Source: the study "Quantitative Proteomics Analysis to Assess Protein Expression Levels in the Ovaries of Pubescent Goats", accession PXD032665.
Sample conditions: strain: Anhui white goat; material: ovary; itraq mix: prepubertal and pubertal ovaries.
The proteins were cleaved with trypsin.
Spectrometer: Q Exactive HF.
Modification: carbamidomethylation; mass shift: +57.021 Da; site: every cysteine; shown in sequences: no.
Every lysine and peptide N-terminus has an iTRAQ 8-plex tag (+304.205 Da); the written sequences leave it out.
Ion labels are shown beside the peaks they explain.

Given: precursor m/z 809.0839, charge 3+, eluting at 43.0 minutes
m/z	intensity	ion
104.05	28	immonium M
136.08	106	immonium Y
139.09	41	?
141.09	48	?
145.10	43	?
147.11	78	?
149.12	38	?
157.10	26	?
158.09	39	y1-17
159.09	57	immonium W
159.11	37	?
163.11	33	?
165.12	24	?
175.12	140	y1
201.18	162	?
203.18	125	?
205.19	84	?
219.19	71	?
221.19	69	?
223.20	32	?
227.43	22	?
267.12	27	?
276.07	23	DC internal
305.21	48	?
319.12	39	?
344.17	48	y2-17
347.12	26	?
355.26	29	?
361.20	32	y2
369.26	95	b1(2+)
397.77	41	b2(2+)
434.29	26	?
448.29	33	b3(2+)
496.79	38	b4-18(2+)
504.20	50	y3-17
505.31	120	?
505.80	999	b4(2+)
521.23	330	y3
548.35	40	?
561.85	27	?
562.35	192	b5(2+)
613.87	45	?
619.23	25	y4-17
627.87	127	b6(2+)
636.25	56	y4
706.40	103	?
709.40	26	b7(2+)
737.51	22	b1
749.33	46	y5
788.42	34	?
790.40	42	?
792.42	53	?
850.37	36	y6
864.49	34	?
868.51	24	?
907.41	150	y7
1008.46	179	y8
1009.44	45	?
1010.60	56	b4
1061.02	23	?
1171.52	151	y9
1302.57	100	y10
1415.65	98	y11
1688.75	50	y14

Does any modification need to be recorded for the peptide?
No, none to report.

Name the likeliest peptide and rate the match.
KGTDIMYTGTLDCWR
Est. probability: 99%